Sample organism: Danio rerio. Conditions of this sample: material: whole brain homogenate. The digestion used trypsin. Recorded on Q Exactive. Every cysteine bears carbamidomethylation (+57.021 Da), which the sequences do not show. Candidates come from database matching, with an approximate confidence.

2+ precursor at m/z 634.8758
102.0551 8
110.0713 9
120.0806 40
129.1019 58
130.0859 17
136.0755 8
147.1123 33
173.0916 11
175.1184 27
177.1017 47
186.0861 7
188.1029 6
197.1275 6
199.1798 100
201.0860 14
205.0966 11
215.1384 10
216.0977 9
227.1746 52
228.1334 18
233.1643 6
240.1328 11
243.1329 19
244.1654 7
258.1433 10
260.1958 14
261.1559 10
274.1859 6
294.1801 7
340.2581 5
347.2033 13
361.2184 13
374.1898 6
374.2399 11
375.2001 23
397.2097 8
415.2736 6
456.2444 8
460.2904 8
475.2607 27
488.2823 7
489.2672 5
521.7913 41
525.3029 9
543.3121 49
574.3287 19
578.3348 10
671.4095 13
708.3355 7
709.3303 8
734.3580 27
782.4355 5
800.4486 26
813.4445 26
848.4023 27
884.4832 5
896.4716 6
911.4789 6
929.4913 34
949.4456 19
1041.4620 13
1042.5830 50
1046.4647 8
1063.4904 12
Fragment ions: 102.06: Imm-E; 129.10: y1-H2O; 130.09: y1-NH3; 147.11: y1; 173.09: int(AE-CO); 197.13: int(PV); 199.18: a2; 201.09: int(AE); 215.14: int(LE-CO); 227.17: b2; 243.13: int(LE); 258.14: y2-H2O; 340.26: b3; 397.21: int(PVAE); 456.24: y8-H2O 2+; 521.79: y9 2+; 525.30: y5-H2O; 543.31: y5; 578.33: y10 2+; 671.41: y6; 782.44: y7-H2O; 800.45: y7; 911.48: y8-H2O; 929.49: y8; 1042.58: y9
Proposed peptide: LILEEKPVAEK
P(correct): 0.99
PTMs: none
Molecular formula: C58H101N13O18
Bond coverage: 7 of 10
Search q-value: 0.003
Protein: Microtubule-associated protein (map2, A0A8M3AW90)
Organism: Danio rerio
Cleavage: one end was not made by the enzyme